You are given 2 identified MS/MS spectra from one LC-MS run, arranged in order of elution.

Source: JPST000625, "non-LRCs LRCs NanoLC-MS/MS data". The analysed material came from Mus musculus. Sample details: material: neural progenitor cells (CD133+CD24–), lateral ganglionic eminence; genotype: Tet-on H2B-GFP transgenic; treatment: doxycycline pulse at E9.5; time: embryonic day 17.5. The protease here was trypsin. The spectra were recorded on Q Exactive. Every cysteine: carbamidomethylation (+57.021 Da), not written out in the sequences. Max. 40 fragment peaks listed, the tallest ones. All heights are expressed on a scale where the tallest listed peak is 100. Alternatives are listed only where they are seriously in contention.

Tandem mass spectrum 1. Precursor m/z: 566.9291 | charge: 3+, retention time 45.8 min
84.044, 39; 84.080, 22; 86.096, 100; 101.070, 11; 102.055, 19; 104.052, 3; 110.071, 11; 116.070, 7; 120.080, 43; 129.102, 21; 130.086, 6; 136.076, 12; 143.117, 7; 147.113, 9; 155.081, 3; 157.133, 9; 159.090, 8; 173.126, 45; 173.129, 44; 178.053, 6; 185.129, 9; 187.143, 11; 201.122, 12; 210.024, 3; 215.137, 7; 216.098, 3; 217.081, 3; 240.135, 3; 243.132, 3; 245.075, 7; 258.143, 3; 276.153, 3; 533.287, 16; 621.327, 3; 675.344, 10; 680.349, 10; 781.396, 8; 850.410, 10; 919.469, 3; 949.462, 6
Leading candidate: SLEDESQETFGSLEK
Confidence in the match: 90%
Other contenders: none
Precursor error: +1.3 ppm
Taxon: Mus musculus
Marked peaks: y1+ at 147.113 | y2+ at 276.153 | y5+ at 533.287 | y6+ at 680.349 | y7+ at 781.396 | b2+ at 201.122 | y1-H2O+ at 129.102 | y1-NH3+ at 130.086 | y2-H2O+ at 258.143 | a2+ at 173.129 | int(LE-CO) at 215.137 | int(ES) at 217.081 | int(LE) at 243.132 | int(ED) at 245.075 | immonium E-H2O at 84.044 | immonium K-NH3 at 84.080 | immonium L/I at 86.096 | immonium Q at 101.070 | immonium E at 102.055 | immonium F at 120.080

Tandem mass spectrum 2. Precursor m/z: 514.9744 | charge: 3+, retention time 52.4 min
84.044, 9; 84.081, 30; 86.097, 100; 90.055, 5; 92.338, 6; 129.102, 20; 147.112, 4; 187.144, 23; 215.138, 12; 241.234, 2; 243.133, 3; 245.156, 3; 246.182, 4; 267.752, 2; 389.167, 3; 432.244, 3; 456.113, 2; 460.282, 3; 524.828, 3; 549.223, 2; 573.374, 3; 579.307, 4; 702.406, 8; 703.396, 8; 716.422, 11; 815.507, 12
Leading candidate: ITSEALLVTQQLVK
Confidence in the match: 85%
Other contenders: something else [15%]
Precursor error: -1.0 ppm
Taxon: Mus musculus
Marked peaks: y1+ at 147.112 | y2+ at 246.182 | y6+ at 716.422 | y7+ at 815.507 | b2+ at 215.138 | y1-H2O+ at 129.102 | a2+ at 187.144 | int(TSEA) at 389.167 | immonium E-H2O at 84.044 | immonium K-NH3 at 84.081 | immonium L/I at 86.097